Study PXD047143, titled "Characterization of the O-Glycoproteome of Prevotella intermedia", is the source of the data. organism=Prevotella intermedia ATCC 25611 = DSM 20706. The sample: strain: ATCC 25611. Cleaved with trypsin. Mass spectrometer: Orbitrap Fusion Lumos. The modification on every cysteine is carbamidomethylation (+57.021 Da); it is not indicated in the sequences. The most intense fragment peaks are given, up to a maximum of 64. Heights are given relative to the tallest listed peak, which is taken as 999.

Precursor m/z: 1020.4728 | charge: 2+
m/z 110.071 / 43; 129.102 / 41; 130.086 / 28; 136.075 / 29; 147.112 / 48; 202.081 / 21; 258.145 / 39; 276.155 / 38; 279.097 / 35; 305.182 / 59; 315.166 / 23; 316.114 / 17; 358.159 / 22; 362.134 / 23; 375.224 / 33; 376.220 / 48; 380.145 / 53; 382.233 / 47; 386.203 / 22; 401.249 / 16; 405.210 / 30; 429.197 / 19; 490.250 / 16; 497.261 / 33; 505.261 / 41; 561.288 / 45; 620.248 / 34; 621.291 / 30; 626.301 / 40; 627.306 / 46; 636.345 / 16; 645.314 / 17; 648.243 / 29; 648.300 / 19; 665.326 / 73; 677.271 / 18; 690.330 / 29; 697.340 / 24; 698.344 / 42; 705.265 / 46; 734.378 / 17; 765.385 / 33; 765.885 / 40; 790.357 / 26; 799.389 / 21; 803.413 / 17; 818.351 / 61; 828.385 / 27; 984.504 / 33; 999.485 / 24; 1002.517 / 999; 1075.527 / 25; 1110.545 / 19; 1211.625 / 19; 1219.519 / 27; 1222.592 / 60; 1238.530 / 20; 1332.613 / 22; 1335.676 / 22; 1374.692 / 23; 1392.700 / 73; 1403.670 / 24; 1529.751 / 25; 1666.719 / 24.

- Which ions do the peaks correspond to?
  147.112 -> y1, 276.155 -> y2, 375.224 -> y3, 490.250 -> y4, 561.288 -> y5, 690.330 -> y6, 803.413 -> y7, 1075.527 -> y10, 1222.592 -> y11, 1335.676 -> y12, 1392.700 -> y13, 1529.751 -> y14, 765.385 -> y14^2, 279.097 -> b2, 380.145 -> b3, 648.243 -> b5, 705.265 -> b6, 818.351 -> b7, 129.102 -> y1-H2O, 130.086 -> y1-NH3, 258.145 -> y2-H2O, 1374.692 -> y13-H2O, 362.134 -> b3-H2O, 1219.519 -> b11-H2O, 1332.613 -> b12-H2O, 620.248 -> a5, 677.271 -> a6, 790.357 -> a7, 316.114 -> int. EAD, 429.197 -> int. IEAD, 110.071 -> immonium H, 136.075 -> immonium Y, 765.885 -> y14^2 M+1

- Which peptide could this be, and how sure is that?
  1. YDTMHGIFNGTIEADVEK 0.99
Probable second peptide in the scan: NSLALHADFGIAYPYGNSK/2 at m/z 1019.50, with 202.081 -> b2, 315.166 -> b3, 386.203 -> b4, 405.210 -> y4, 636.345 -> b6, 665.326 -> y6, 828.385 -> y7